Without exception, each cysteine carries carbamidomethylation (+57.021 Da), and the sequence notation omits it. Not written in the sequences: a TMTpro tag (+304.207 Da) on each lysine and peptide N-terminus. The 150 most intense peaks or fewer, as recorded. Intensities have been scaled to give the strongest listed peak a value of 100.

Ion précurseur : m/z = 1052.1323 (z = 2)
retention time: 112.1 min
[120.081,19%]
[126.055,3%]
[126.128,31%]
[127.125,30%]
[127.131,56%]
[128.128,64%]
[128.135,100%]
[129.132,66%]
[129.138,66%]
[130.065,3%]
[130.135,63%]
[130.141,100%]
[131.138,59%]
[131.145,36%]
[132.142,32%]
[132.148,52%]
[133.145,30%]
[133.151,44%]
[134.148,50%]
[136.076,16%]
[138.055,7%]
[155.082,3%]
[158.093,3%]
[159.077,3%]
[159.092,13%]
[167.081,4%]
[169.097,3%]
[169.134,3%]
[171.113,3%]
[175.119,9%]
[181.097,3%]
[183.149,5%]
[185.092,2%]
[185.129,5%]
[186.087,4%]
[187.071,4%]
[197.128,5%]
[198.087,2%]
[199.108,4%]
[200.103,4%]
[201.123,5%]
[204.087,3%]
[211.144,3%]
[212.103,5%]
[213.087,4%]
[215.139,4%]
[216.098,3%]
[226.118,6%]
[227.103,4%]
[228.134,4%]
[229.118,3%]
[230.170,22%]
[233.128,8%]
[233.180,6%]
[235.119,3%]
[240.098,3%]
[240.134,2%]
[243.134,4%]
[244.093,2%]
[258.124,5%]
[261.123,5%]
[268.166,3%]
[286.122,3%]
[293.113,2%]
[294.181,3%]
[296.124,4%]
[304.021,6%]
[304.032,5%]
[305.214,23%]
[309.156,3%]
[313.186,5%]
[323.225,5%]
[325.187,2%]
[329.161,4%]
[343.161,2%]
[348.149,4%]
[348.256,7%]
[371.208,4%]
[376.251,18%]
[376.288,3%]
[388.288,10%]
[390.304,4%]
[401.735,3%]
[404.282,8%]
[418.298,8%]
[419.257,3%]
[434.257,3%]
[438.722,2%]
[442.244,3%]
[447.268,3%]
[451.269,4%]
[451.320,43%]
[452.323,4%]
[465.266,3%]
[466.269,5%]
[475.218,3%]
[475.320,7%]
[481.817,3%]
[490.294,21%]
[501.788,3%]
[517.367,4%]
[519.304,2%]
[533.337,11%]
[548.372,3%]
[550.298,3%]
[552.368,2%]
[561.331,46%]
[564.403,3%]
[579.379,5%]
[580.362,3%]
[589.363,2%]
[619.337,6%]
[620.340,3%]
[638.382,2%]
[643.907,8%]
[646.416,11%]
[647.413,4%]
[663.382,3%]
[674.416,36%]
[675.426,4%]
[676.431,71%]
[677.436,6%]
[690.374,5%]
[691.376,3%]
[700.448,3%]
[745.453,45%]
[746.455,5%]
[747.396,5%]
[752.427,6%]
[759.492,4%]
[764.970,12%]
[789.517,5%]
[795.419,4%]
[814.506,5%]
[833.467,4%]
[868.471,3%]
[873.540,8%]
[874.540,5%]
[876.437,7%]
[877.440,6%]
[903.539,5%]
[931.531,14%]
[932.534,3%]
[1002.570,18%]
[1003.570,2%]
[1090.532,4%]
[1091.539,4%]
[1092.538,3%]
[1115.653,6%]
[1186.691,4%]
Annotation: 451.320 -> y1 +K, 579.379 -> y2 +Q, 676.431 -> y3 +P, 789.517 -> y4 +I, 376.251 -> b1 +A, 490.294 -> b2 +N, 561.331 -> b3 +A, 674.416 -> b4 +I, 745.453 -> b5 +A, 931.531 -> b6 +W, 1002.570 -> b7 +A, 1115.653 -> b8 +L, 1186.691 -> b9 +A, 348.256 -> a1, 533.337 -> a3, 903.539 -> a6, 158.093 -> int(NA-28), 183.149 -> int(IP-28), 185.129 -> int(AI), 186.087 -> int(NA), 200.103 -> int(AQ), 211.144 -> int(IP), 226.118 -> int(PQ), 258.124 -> int(AW), 313.186 -> int(LAQ), 329.161 -> int(AWA), 371.208 -> int(IAW), 442.244 -> int(AIAW), 159.092 -> imm. W, 305.214 -> cleaved tag, 126.128 -> reporter, 127.125 -> reporter, 127.131 -> reporter, 128.128 -> reporter, 128.135 -> reporter, 129.132 -> reporter, 129.138 -> reporter, 130.135 -> reporter, 130.141 -> reporter, 131.138 -> reporter, 131.145 -> reporter, 132.142 -> reporter, 132.148 -> reporter, 133.145 -> reporter, 133.151 -> reporter, 134.148 -> reporter, 452.323 -> y1 isotope, 677.436 -> y3 isotope, 746.455 -> b5 isotope, 932.534 -> b6 isotope, 1003.570 -> b7 isotope
Call: ANAIAWALAQIPQK
Confidence: high
Molecular formula: C85[13C]14H161N21[15N]4O24
Error: +0.1 ppm
Matched intensity: 74%
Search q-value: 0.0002
Residues whose order the peaks leave open: none

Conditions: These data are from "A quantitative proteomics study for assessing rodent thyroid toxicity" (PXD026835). Species of origin: Rattus norvegicus. The sample: strain: Wistar (RjHan:WI), male; material: liver; fraction: 2. Enzyme used for proteolysis: trypsin. The peptide ions were fragmented by HCD; the mass spectrometer was Q Exactive HF.